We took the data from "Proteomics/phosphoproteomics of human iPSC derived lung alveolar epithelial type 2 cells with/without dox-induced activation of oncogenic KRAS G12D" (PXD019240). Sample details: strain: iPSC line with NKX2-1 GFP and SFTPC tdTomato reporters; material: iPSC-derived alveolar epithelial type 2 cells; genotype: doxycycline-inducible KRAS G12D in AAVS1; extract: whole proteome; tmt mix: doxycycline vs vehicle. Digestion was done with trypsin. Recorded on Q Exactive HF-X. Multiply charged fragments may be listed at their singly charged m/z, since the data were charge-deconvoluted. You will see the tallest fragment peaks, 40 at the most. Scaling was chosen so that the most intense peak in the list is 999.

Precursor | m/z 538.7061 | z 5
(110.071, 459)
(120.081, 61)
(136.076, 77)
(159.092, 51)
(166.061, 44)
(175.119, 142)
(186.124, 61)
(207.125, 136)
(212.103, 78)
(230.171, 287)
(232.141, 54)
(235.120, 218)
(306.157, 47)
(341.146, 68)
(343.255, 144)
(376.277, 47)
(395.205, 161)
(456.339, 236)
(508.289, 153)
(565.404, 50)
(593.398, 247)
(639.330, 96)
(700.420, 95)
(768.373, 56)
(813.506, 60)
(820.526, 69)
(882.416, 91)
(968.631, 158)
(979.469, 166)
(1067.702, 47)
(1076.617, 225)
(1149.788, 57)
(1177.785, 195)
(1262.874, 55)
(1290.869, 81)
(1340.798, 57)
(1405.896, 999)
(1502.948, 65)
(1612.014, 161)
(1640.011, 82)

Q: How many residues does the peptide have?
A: Peptide length = 19 residues.

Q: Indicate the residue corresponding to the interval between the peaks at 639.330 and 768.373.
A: Here the gap is 129.043, a match for glutamate (E) with its residue mass of 129.043.

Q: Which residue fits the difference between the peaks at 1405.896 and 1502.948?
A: For a gap of 97.052, the match is proline (P), with residue mass 97.053.

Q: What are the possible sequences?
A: (tmt)-LIHLNK(tmt)IDPHAPNEMLYGR
ID confidence: high, 99%

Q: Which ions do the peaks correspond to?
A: [(110.071, "imm(H)"), (136.076, "imm(Y)"), (175.119, "y1"), (207.125, "int. PH-CO"), (212.103, "int. PN"), (230.171, "whole tag"), (232.141, "y2"), (235.120, "int. PH"), (306.157, "int. PHA"), (341.146, "int. PNE"), (343.255, "b1"), (395.205, "y3"), (456.339, "b2"), (508.289, "y4"), (565.404, "a3"), (593.398, "b3"), (639.330, "y5"), (700.420, "int. NK(tmt)ID"), (768.373, "y6"), (820.526, "b5"), (882.416, "y7"), (979.469, "y8"), (1149.788, "a6"), (1177.785, "b6"), (1262.874, "a7"), (1290.869, "b7"), (1405.896, "b8"), (1502.948, "b9"), (1612.014, "a10"), (1640.011, "b10")]